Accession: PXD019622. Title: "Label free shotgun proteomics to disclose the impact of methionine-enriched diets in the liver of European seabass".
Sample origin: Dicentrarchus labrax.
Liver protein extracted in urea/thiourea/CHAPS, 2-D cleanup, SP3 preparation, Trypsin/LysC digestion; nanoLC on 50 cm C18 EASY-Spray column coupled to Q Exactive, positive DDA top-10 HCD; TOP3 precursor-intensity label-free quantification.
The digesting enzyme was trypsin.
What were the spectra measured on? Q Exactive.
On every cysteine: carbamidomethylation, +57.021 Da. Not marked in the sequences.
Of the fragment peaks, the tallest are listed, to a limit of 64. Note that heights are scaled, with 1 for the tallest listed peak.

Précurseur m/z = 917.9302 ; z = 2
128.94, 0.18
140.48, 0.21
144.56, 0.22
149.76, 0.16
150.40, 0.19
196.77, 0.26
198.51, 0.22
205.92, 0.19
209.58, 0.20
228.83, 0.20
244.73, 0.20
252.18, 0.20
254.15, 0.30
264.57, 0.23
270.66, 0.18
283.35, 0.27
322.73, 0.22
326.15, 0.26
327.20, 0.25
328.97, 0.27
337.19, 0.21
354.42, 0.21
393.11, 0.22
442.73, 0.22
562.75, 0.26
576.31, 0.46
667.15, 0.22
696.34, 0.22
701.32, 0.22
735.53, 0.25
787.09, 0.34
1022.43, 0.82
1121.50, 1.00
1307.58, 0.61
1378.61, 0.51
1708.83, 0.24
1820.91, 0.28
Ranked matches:
  GQGTIAWVNCGDSEGRK, fairly confident, 90%
Modifications: only the fixed ones; Formula: C75H119N25O27S; Calculated mass: 1833.8428 Da; Explained intensity: 34%; Bond coverage: 5 of 16; Protein: Protein disulfide-isomerase A5 (pdia5, A0A8C4E1I1); Protein positions: 85-101; Protein's organism: Dicentrarchus labrax; Neutral mass: 1833.846 Da
Interpreted peaks: 326.15 = b4-18, 576.31 = y5, 1022.43 = y9, 1121.50 = y10, 1307.58 = y11, 1378.61 = y12